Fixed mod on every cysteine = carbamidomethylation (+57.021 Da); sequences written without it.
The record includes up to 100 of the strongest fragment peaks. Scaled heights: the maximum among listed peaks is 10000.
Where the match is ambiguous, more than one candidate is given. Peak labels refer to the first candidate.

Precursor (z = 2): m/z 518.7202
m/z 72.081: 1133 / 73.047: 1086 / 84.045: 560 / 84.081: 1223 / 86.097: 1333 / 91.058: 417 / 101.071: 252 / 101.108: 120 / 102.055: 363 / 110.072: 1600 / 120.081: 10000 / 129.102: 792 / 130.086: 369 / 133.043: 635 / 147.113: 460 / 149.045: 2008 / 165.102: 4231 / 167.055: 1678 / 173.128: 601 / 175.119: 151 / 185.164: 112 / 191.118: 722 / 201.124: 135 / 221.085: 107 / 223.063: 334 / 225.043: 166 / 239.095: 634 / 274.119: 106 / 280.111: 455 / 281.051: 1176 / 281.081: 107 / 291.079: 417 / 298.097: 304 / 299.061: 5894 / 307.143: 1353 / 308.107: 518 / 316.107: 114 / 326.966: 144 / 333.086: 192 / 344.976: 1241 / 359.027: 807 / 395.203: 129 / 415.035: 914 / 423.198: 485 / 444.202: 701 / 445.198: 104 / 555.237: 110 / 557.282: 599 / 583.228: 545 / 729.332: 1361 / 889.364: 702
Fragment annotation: 147.11 is y1 +K, 307.14 is y2 +C, 444.20 is y3 +H, 557.28 is y4 +L, 729.33 is y6 +GD, 889.36 is y7 +C, 308.11 is b2 +FC, 129.10 is y1-H2O, 130.09 is y1-NH3, 280.11 is a2, 333.09 is internal CGD, 423.20 is internal GDLH, 84.08 is imm(K-NH3), 86.10 is imm(L/I), 101.11 is imm(K), 110.07 is imm(H), 120.08 is imm(F), 133.04 is imm(C(cam))
Proposed peptide: FCGDLHCK
Match confidence: almost certain, 99%
Mods: only the fixed ones
Formula: C43H65N13O13S2
Mass error: -0.7 ppm
Bond coverage: 6 of 7
Source protein: Regulator of sigma S factor FliZ (fliZ, P52627)
Residues the ladder does not order: G3-D4

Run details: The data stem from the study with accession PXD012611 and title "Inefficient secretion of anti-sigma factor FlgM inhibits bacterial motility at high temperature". The biological source of the sample is Escherichia coli. Sample conditions: run type: fraction series; material: cells; pool: peptides of all growth temperatures (37°C and 42°C); extract: high pH reversed-phase peptide fraction. The proteins underwent trypsin digestion. The peptides were measured on Q Exactive.